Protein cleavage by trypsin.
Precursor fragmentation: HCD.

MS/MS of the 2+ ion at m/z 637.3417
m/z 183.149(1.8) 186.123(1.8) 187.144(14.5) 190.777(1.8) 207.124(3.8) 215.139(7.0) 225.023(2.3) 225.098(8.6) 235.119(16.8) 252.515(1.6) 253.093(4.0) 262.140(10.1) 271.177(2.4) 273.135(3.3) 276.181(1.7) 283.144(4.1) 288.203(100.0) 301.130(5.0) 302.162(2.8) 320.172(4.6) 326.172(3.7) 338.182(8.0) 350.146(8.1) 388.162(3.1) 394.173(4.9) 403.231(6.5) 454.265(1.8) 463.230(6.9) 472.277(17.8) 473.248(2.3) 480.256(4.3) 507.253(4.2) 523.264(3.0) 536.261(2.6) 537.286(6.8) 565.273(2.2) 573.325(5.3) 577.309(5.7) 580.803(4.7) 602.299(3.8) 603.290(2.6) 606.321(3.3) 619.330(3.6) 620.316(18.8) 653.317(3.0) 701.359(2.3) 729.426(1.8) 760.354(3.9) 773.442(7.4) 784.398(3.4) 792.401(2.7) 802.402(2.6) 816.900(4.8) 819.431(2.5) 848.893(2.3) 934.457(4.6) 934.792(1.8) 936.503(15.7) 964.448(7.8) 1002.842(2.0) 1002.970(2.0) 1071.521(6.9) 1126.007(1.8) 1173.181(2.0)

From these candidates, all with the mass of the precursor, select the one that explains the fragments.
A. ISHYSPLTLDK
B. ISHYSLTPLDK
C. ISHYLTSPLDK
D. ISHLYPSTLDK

Final answer: B, ISHYSLTPLDK. How many b and y ions does each candidate match? 6 for A, 10 for B, 8 for C and 5 for D.

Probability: 99%
Fragment matches: 472.28 y4; 936.50 y8; 262.14 y2; 338.18 b3; 773.44 y7; 537.29 y9^2+; 573.33 y5; 580.80 y10^2+; 320.17 b3-H2O; 326.17 PLD internal; 784.40 b7-H2O; 388.16 SHY internal; 802.40 b7; 701.36 b6; 454.27 y4-H2O
Probably mixed in: TLLMM(ox)PHHDNVVSTSGR/3 at m/z 637.64, with 215.14 b2; 507.25 y5; 606.32 y6; 819.43 y8; 934.46 y9; 1071.52 y10